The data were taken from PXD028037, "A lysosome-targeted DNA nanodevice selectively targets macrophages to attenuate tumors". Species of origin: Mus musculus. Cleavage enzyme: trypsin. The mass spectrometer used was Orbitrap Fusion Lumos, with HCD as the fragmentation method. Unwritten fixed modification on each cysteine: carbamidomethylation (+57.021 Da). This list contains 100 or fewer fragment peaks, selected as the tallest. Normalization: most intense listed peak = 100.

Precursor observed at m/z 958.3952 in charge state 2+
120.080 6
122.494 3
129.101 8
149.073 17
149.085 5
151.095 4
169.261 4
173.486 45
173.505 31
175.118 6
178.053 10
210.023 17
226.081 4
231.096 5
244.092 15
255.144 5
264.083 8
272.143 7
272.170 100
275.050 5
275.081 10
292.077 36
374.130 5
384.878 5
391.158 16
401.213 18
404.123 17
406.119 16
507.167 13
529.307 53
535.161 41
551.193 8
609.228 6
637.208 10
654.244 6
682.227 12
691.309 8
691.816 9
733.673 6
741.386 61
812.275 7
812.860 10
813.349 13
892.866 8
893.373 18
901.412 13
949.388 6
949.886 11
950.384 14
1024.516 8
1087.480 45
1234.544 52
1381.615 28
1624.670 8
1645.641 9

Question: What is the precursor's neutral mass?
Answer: 1914.776 Da. Working: subtract the proton mass 1.00728 from the m/z, then multiply by 2.

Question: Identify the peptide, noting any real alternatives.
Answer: MCNEFFEGCPDKEPR
Estimated confidence: 99%

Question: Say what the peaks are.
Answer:
| m/z | ion |
|---|---|
| 120.08 | imm. F |
| 175.12 | y1 |
| 226.08 | internal-NE-H2O |
| 244.09 | internal-NE |
| 255.14 | y2-NH3 |
| 264.08 | a2 |
| 272.17 | y2 |
| 275.08 | internal-CN |
| 292.08 | b2 |
| 391.16 | internal-NEF |
| 401.21 | y3 |
| 404.12 | internal-CNE |
| 406.12 | b3 |
| 507.17 | a4 |
| 529.31 | y4 |
| 535.16 | b4 |
| 551.19 | internal-CNEF |
| 682.23 | b5 |
| 691.31 | y11++ |
| 691.82 | y11++ isotope |
| 741.39 | y6 |
| 812.28 | b6-NH3 |
| 812.86 | y13++ |
| 892.87 | y14++ |
| 901.41 | y7 |
| 949.39 | prec-H2O++ |
| 949.89 | prec-H2O++ isotope |
| 950.38 | prec-H2O++ 2nd isotope |
| 1087.48 | y9 |
| 1234.54 | y10 |
| 1381.62 | y11 |